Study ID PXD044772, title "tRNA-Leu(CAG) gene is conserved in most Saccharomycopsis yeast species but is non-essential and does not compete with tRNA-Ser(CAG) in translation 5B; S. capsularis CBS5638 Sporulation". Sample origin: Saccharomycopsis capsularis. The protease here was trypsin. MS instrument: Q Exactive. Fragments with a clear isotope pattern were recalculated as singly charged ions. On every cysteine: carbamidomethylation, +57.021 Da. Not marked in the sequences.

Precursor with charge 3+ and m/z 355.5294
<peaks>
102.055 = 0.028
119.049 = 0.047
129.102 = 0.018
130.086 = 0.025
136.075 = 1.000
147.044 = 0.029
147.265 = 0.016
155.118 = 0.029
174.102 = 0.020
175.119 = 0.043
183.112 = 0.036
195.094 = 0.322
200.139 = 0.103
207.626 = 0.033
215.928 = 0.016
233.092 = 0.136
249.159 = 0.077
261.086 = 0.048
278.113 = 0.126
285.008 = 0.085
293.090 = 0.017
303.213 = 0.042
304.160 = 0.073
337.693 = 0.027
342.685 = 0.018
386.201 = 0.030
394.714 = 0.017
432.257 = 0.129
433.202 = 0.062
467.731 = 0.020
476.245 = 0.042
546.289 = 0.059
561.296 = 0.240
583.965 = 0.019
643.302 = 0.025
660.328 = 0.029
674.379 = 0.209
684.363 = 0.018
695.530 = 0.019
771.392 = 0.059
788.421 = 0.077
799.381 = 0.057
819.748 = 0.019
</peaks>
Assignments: imm. Y at 136.08; y_4 at 561.30; y_5 at 674.38; y_3 at 432.26; int YN at 278.11; y_6 at 788.42; a_2 at 249.16; y_6-NH3 at 771.39; y_2 at 303.21; y_7^2 at 476.25; y_3-H2O^2 at 207.63; y_6-NH3^2 at 386.20; imm. E at 102.06; y_5^2 at 337.69; y_1-NH3 at 130.09; y_7-NH3^2 at 467.73; y_1-H2O at 129.10; y_6^2 at 394.71
Putative peptide: IYNLEERK
Match probability: 99%
Lower-ranked matches: none in contention
Modifications: none
Calculated monoisotopic mass: 1063.5662 Da
Precursor mass error: +0.2 ppm
Share of listed intensity explained: 62%
Bond coverage: 6 of 7
Residues whose order the peaks leave open: R7-K8